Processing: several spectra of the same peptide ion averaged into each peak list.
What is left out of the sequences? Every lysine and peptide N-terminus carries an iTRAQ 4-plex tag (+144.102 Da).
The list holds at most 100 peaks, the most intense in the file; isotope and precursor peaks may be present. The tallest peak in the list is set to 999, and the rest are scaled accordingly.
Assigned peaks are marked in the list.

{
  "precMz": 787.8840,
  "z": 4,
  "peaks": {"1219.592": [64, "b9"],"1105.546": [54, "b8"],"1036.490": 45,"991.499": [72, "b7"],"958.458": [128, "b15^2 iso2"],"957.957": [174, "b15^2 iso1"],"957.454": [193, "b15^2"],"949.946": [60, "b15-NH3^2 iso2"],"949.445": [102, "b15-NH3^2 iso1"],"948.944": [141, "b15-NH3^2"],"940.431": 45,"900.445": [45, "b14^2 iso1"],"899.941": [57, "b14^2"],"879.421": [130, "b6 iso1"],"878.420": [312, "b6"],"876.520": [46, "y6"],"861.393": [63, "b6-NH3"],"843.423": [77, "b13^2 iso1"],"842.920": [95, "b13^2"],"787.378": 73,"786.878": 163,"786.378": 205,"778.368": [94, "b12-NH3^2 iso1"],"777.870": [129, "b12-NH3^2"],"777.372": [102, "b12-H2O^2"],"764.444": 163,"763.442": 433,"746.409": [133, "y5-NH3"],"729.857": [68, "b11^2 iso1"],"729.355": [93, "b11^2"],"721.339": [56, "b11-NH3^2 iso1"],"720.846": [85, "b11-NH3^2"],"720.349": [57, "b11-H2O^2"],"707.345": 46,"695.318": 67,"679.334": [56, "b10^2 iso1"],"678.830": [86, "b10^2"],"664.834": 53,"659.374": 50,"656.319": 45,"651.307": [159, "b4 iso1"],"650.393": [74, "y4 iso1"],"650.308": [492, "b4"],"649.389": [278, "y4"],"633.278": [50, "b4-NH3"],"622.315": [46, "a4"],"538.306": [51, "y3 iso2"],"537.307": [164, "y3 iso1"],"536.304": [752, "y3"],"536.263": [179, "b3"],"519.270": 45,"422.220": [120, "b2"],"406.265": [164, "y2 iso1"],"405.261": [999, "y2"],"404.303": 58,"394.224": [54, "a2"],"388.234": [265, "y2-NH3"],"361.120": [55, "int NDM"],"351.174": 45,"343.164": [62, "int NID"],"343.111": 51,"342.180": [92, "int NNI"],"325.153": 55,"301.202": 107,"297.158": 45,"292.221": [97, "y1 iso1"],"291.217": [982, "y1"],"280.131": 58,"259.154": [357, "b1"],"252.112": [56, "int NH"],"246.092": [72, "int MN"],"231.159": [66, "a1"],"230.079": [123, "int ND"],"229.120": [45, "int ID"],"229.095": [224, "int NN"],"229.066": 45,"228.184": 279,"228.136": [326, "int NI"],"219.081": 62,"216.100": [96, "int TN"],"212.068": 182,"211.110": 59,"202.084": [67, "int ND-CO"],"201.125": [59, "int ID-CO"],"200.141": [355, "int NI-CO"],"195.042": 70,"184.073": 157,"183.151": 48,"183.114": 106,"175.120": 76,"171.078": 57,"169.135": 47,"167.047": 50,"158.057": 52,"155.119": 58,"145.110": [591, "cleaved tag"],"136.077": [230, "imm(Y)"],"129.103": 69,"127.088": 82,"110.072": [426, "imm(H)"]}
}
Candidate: NYNNIDLNNHTNINDMNNINLMNK (high, 99%)
Mods: only the fixed ones
Elemental formula: C125[13C]6H210N40[15N]2O44S2
Share of listed intensity explained: 77%
Cleavages seen: 18 of 23
Residues the ladder does not order: I5-D6, N12-I13, M16-N18, I19-N20

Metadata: Sampled organism(s): Plasmodium falciparum. Ions fragmented via HCD.